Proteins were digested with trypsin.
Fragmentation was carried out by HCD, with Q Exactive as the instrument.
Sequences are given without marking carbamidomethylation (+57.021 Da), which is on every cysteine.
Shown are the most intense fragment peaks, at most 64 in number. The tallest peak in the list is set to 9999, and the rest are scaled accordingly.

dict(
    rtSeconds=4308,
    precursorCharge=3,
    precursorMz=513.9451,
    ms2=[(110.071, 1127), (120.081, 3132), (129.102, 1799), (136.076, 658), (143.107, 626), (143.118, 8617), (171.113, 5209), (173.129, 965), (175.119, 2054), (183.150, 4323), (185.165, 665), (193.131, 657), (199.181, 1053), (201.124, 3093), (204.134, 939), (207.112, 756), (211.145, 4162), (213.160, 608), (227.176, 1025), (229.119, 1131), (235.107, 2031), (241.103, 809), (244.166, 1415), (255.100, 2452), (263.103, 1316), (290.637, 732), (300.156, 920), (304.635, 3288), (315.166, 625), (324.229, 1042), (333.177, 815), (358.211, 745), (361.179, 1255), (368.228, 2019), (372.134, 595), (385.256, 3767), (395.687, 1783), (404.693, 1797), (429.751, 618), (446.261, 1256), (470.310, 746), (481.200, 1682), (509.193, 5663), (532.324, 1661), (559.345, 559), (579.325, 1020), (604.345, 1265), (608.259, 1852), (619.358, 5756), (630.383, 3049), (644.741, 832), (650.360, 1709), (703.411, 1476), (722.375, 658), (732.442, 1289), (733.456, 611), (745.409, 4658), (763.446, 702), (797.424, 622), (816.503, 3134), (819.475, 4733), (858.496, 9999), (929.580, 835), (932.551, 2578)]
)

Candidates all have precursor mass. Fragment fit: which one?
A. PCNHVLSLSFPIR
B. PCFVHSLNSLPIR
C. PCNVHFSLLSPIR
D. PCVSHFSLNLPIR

A, PCNHVLSLSFPIR.

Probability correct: 0.99
Fragment annotation:
| m/z | ion |
|---|---|
| 175.12 | y1 +R |
| 385.26 | y3 +PI |
| 193.13 | y3++ |
| 532.32 | y4 +F |
| 619.36 | y5 +S |
| 732.44 | y6 +L |
| 819.48 | y7 +S |
| 932.55 | y8 +L |
| 372.13 | b3 +PCN |
| 509.19 | b4 +H |
| 255.10 | b4++ |
| 608.26 | b5 +V |
| 304.64 | b5++ |
| 361.18 | b6++ +L |
| 404.69 | b7++ +S |
| 368.23 | y3-NH3 |
| 358.21 | y6-NH3++ |
| 395.69 | b7-H2O++ |
| 481.20 | a4 |
| 110.07 | imm H |
| 120.08 | imm F |